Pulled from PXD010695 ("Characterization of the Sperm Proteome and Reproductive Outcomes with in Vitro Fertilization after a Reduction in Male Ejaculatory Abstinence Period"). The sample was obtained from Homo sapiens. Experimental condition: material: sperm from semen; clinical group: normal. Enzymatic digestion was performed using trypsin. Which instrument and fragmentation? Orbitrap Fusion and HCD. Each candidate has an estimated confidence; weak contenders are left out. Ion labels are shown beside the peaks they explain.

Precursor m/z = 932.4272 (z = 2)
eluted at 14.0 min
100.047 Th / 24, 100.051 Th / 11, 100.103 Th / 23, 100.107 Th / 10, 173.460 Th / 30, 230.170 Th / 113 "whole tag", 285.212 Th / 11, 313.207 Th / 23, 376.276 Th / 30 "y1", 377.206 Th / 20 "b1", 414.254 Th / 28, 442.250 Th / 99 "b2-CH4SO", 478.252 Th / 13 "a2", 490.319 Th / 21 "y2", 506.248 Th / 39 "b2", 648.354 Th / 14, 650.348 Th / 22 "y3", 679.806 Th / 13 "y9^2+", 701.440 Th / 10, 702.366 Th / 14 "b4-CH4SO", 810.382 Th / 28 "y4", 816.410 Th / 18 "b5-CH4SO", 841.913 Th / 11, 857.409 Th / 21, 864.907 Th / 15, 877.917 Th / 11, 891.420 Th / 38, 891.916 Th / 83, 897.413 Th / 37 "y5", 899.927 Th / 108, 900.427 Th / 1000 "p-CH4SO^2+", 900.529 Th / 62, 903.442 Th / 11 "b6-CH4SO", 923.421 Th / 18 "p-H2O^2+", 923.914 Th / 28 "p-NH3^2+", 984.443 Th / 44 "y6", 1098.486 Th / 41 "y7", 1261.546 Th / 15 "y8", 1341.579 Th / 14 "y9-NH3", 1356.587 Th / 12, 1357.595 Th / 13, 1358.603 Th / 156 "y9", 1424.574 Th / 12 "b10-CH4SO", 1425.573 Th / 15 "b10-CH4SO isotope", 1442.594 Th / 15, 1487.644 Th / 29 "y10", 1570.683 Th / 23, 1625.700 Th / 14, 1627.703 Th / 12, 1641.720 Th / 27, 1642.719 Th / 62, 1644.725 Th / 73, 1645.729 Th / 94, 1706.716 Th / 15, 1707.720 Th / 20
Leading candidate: (+229.16)-M(+15.99)EPYNSSC(+57.02)C(+57.02)NK(+229.16)
P(correct): 99%
Elemental formula: C70[13C]8H124N18[15N]2O26S3
Precursor mass error: +1.7 ppm
Intensity explained: 67%
Cleavages seen: 10 of 10
From protein: Sperm microtubule inner protein 6 (SPMIP6, Q8NCR6)
Protein's organism: Homo sapiens